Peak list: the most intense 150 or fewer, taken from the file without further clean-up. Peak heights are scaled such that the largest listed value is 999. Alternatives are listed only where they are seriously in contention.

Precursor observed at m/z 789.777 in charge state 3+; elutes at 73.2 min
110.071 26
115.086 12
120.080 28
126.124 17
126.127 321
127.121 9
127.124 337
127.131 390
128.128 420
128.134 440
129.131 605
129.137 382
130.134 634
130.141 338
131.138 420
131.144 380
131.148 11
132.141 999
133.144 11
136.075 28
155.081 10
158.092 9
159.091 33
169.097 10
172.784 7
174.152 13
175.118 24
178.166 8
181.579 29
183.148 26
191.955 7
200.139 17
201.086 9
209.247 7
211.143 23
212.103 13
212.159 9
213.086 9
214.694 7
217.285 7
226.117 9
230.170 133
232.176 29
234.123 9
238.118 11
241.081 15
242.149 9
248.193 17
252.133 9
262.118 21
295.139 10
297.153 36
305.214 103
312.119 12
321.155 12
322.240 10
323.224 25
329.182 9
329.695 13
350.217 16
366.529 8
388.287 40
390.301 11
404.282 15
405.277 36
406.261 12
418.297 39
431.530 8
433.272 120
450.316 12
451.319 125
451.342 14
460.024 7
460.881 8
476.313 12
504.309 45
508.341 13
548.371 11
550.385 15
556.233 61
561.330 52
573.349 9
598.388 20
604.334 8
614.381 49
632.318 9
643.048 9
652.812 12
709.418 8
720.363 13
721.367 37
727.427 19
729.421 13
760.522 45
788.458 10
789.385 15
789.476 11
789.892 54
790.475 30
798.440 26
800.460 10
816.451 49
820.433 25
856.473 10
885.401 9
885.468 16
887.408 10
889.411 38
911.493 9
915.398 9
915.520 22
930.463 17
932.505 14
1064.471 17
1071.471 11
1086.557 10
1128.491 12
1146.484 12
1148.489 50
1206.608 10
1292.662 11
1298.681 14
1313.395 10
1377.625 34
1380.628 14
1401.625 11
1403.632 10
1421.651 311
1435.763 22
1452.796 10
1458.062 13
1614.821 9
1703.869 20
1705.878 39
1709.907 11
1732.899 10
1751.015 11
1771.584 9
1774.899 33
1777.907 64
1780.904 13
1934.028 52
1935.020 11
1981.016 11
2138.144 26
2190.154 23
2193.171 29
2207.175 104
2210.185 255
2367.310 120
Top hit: (tmtpro)-QAGPASVPLRTEEEFK(tmtpro) (confident, 99%)
Modified residues: a TMTpro tag on the N-terminus and a TMTpro tag on K16 | Molecular formula: C93[13C]14H173N23[15N]4O32 | Backbone bonds with an ion: 11 of 15 | Precursor neutral mass: 2366.309 Da | Order not fixed by the main ion series: P4-A5, P8-R10, T11-E12
Matched peaks: tag reporter 132.14, tag reporter 130.13, tag reporter 129.13, tag reporter 128.13, tag reporter 128.13, tag reporter 131.14, tag reporter 127.13, tag reporter 129.14, tag reporter 131.14, tag reporter 130.14, tag reporter 127.12, tag reporter 126.13, y1+ 451.32, b1+ 433.27, precursor+ 2367.31, cleaved tag 305.21, b3+ 561.33, b6+ 816.45, b2+ 504.31, a1+ 405.28, AGPA internal 297.15, imm(F) 120.08, b6-H2O+ 798.44, y9-NH3+ 1435.76, b7+ 915.52, y2+ 598.39, y3+ 727.43, tag reporter 126.12, b14++ 885.47, y14++ 932.51, b5+ 729.42, a2+ 476.31, tag reporter 133.14, tag reporter 131.15, y6+ 1086.56, a6+ 788.46, y9+ 1452.80, y4+ 856.47, tag reporter 127.12, AGP internal 226.12, y3-H2O+ 709.42

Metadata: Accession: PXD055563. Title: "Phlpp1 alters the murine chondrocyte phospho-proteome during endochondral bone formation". The specimen is from Mus musculus. Recorded for this sample: material: chondrocytes; extract: total protein (unenriched); fraction: 11. enzyme=trypsin. Instrument used: Orbitrap Fusion Lumos.